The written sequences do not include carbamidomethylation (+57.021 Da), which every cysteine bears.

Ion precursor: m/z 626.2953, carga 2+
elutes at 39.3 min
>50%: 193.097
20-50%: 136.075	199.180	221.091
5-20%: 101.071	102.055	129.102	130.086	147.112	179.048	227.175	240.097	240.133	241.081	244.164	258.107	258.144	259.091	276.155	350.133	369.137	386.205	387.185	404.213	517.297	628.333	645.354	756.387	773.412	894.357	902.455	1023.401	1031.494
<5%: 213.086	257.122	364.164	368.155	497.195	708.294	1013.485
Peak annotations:
147.11: y1
276.16: y2
404.21: y3
517.30: y4
645.35: y5
773.41: y6
902.46: y7
1031.49: y8
221.09: b2
350.13: b3
129.10: y1-H2O
130.09: y1-NH3
258.14: y2-H2O
386.21: y3-H2O
387.19: y3-NH3
628.33: y5-NH3
756.39: y6-NH3
1013.49: y8-H2O
193.10: a2
240.10: int EQ-H2O
241.08: int EE-H2O
257.12: int QQ
258.11: int EQ
259.09: int EE
101.07: imm. Q
102.06: imm. E
136.08: imm. Y
Matches: {"GYEEQQIQEK": "secure, 99%"}
Chemical formula: C53H82N14O21; Calculated mass: 1250.5779 Da; Error: -1.5 ppm; Intensity explained: 80%; Bond coverage: 8 of 9

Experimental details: The material is from Homo sapiens. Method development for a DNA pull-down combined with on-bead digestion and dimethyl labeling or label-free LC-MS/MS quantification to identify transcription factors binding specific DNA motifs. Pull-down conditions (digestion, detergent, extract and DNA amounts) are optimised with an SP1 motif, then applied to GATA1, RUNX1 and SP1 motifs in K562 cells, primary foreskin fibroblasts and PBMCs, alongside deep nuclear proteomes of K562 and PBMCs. The spectra were recorded with HCD fragmentation.